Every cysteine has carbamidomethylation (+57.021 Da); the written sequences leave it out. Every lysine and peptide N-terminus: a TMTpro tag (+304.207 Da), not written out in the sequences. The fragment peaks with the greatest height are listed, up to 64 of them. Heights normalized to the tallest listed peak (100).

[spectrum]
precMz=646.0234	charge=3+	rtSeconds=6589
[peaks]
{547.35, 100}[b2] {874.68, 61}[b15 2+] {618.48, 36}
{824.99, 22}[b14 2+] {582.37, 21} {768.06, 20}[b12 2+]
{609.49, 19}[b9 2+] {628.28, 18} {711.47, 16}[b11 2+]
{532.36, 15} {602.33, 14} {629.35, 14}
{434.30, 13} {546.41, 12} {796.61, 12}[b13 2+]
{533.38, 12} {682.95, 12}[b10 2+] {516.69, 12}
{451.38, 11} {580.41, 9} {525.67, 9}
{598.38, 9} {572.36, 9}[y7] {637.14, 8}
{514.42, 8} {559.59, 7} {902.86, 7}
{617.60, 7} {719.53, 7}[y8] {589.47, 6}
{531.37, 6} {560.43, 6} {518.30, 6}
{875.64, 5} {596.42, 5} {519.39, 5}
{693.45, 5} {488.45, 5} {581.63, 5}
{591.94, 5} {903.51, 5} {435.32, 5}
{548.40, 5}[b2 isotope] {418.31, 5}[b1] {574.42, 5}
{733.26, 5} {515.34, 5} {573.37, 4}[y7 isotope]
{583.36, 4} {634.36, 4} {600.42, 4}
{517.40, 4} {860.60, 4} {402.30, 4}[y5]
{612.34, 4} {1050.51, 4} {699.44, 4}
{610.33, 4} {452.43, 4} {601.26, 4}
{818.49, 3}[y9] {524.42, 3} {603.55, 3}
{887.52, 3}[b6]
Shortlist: {"LEPGSVCAVFGLGGVGL": "99%"}
PTMs: only the fixed ones; Theoretical neutral mass: 1935.0460 Da; Bond coverage: 11 of 16; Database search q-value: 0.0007; Protein: Alcohol dehydrogenase class-3 (ADH5, P11766); Protein positions: 189-205; Measured neutral mass: 1935.048 Da; Peptide ends: one end was not made by the enzyme

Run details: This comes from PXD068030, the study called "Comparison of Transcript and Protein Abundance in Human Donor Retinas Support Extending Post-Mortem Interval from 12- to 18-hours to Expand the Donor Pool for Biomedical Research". The biological material was derived from Homo sapiens. The sample: material: retina (macular punch inferior to fovea); mixed in multiplex: post-mortem interval 12 h and 18 h, 7 donors; fraction: high pH fraction 31% acetonitrile. Enzyme used for proteolysis: trypsin. Instrument: Orbitrap Eclipse; fragmentation: CID. Fragment m/z values are accurate only to about 0.5.